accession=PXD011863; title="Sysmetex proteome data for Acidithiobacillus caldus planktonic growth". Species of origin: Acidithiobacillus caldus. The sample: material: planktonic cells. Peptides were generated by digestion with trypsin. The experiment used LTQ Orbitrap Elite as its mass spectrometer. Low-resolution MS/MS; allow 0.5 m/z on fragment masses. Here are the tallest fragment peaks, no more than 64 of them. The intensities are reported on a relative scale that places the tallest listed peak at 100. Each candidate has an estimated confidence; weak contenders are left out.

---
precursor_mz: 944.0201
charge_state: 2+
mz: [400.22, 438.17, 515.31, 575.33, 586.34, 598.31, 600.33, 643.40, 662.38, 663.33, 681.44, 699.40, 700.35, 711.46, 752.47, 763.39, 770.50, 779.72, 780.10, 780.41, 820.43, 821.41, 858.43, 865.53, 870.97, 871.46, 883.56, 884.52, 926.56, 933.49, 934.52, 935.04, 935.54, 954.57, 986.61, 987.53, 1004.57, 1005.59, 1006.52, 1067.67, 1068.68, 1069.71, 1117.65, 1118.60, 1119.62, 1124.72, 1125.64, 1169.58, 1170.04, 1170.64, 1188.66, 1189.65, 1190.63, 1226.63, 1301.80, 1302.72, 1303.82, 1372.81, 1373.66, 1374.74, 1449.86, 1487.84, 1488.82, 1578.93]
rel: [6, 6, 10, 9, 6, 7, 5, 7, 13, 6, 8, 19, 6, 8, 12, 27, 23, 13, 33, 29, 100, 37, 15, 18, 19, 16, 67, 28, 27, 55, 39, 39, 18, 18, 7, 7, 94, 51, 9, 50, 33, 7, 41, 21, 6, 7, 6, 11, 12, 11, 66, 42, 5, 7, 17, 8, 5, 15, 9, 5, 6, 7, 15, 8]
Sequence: ATKVDALAIAIGTSHGAYK
Chance of being right: 0.99
Calculated monoisotopic mass: 1886.0262 Da
Precursor error: -0.3 ppm
Share of listed intensity explained: 83%
Backbone bonds with an ion: 13 of 18
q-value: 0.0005
Observed mass: 1886.026 Da
Peaks accounted for:
820.43	y8
1004.57	y10
883.56	b9
1188.66	y12
933.49	y9
1005.59	y10 iso1
1067.67	b11
1189.65	y12 iso1
1117.65	y11
934.52	y9 iso1
935.04	parent-H2O++
821.41	y8 iso1
1068.68	b11 iso1
884.52	b9 iso1
926.56	a10
763.39	y7
770.50	b8
1118.60	y11 iso1
870.97	b18++
699.40	b7
865.53	b9-H2O
954.57	b10
1301.80	y13
1488.82	b16-H2O
1372.81	y14
662.38	y6
752.47	b8-H2O
1170.64	y12-H2O
515.31	b5
1373.66	y14 iso1
575.33	y5
1302.72	y13 iso1
681.44	b7-H2O
986.61	y10-H2O
1487.84	y15
1124.72	b12
438.17	y4
586.34	b6
400.22	b4
1449.86	b15
663.33	y6 iso1
1125.64	b12 iso1
700.35	b7 iso1